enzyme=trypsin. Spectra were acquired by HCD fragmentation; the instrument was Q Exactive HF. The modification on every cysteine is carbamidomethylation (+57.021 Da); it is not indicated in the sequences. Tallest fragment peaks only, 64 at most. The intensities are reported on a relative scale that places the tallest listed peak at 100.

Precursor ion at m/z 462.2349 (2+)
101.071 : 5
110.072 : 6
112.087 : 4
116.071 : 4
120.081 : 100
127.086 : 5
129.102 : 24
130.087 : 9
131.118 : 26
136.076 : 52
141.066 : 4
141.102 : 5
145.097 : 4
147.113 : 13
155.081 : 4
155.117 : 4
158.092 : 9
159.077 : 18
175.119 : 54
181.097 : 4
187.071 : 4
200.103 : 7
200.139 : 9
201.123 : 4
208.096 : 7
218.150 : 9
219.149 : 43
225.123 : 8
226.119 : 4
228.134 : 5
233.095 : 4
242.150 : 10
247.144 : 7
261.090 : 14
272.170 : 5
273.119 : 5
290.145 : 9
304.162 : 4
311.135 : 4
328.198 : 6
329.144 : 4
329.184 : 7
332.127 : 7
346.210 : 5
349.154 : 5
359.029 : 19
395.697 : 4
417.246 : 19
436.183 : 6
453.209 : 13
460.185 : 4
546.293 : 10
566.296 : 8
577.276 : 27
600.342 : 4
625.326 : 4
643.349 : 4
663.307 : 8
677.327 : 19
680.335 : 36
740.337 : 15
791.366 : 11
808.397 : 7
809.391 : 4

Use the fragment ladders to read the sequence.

The precursor m/z of 462.2349 at charge 2+ translates to a neutral mass of 922.455 Da.

y series from the C-terminal end, starting value H2O + H+ (19.018):
y1 147.113: +128.095 = K
y2 218.150: +71.037 = A
y3 346.210: +128.060 = Q
y4 417.246: +71.036 = A
y5 546.293: +129.047 = E
y6 677.327: +131.034 = M
Last y -> MH+ (whole peptide): 246.14 = possibly F + V

What the steps support is <gap 246.14>MEAQAK; they leave the rest open.

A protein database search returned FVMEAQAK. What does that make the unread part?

Gap 246.14 -> FV (246.137)
Calculated mass 922.458 Da; observed 922.455 Da.

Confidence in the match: very high
Assigned peaks: Q immonium 101.071, F immonium 120.081, y1-H2O 129.102, y1-NH3 130.087, y1 147.113, y2-H2O 200.139, y2-NH3 201.123, y2 218.150, a2 219.149, b2 247.144, int. EAQ-H2O 311.135, y3-H2O 328.198, int. EAQ 329.144, y3-NH3 329.184, int. MEA 332.127, y3 346.210, y4 417.246, int. MEAQ 460.185, y5 546.293, y6 677.327